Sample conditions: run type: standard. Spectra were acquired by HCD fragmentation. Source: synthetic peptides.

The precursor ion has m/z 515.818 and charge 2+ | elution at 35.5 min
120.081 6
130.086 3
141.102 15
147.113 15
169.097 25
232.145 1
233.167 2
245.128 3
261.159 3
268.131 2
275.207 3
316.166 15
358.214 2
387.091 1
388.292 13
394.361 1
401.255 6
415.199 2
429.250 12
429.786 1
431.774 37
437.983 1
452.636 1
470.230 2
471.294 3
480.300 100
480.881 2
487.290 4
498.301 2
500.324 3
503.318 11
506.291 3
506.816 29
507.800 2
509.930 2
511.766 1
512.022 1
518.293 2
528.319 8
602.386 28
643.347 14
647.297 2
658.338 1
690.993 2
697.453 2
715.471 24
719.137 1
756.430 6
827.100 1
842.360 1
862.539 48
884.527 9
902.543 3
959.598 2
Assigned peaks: 147.113 y1+ | 275.207 y2+ | 388.292 y3+ | 503.318 y4+ | 602.386 y5+ | 715.471 y6+ | 862.539 y7+ | 431.774 y7++ | 959.598 y8+ | 480.300 y8++ | 169.097 b2+ | 316.166 b3+ | 429.250 b4+ | 528.319 b5+ | 643.347 b6+ | 756.430 b7+ | 884.527 b8+ | 130.086 y1-NH3+ | 471.294 y8-H2O++ | 141.102 a2+ | 401.255 a4+ | 500.324 a5+ | 506.816 prec-H2O++ | 233.167 internal-FL-CO | 245.128 internal-PF | 261.159 internal-FL | 358.214 internal-PFL | 120.081 imm(F)
Best candidate: APFLVDLKK - confident, 99%
Modifications: none | Backbone bonds with an ion: 8 of 8 | Stretches of unproven order: none